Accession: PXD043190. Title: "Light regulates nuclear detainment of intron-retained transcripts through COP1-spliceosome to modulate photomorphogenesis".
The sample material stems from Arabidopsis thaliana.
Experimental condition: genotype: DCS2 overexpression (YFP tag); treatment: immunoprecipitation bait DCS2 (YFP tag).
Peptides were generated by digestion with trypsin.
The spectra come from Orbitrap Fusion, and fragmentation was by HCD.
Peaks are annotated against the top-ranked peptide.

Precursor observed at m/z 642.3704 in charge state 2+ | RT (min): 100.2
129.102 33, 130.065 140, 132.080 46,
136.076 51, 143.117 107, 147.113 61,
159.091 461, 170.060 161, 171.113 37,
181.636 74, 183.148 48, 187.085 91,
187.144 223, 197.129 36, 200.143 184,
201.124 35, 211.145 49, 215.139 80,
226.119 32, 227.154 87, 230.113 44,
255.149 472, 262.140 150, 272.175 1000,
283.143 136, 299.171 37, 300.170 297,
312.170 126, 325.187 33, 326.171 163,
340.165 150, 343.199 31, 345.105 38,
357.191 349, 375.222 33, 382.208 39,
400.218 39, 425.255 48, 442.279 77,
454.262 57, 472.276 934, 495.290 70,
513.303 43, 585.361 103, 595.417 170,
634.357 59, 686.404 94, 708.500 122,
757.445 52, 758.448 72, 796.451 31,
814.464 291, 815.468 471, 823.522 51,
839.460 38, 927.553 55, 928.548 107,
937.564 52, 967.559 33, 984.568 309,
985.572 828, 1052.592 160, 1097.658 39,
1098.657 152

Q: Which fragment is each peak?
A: {"147.113": "y1", "262.140": "y2", "375.222": "y3", "472.276": "y4", "585.361": "y5", "686.404": "y6", "757.445": "y7", "814.464": "y8", "927.553": "y9", "984.568": "y10", "1097.658": "y11", "300.170": "b2", "357.191": "b3", "129.102": "y1-H2O", "454.262": "y4-H2O", "796.451": "y8-H2O", "272.175": "a2", "143.117": "int LG-CO", "171.113": "int LG", "183.148": "int LP-CO", "187.144": "int TL-CO", "197.129": "int TL-H2O", "211.145": "int LP", "215.139": "int TL", "230.113": "int GAT", "299.171": "int GIGA", "326.171": "int PID", "343.199": "int IGAT", "159.091": "imm(W)"}

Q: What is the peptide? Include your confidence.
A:
1) WLGIGATLPIDK - confident

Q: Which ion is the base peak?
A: The ion a2 accounts for m/z 272.175: the first 2 residues (WL), charge 1+, minus CO.

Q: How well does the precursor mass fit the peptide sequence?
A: The deviation from the calculated m/z of 642.3715 is -1.8 ppm.

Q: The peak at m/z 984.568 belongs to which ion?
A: The peak at m/z 984.568 is the ion y10, which here means the last 10 residues (GIGATLPIDK), charge 1+.

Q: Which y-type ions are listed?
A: y1, y2, y3, y4, y5, y6, y7, y8, y9, y10 and y11.